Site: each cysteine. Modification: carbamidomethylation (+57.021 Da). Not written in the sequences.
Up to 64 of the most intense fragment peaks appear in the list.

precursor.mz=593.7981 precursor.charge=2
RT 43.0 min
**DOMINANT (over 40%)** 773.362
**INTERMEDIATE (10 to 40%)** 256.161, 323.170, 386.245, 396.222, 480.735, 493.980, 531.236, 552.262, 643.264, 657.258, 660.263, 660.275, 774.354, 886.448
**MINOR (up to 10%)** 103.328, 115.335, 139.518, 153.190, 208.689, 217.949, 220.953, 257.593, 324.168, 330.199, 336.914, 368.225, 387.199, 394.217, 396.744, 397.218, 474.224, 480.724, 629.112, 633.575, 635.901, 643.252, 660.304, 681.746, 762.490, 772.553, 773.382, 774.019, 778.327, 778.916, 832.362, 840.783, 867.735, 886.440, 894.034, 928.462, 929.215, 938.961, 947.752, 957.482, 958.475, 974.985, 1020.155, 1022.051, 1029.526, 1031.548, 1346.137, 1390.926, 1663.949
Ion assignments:
m/z 531.236: y3 +Y(ph)LR
m/z 660.275: y4 +E
m/z 773.362: y5 +L
m/z 886.440: y6 +I
m/z 957.482: y7 +A
m/z 643.252: y4-17
m/z 396.222: b5-18
Leading candidate: GTAAILEY(ph)LR (near certain)
Chemical formula: C50H84N13O18P; Theoretical neutral mass: 1185.5795 Da; Precursor mass error: +1.8 ppm; Protein: Leucine-rich repeat-containing protein 40 (LRRC40, Q9H9A6); Position in protein: 588-597; Observed mass: 1185.582 Da; Residues the ladder does not order: G1-A3, Y8-R10

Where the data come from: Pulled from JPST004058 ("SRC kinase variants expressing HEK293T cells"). Material from Homo sapiens was analysed. Recorded for this sample: strain: HEK293T; material: cell lysate; extract: TiO2 phosphopeptide enrichment. Digestion protease: trypsin.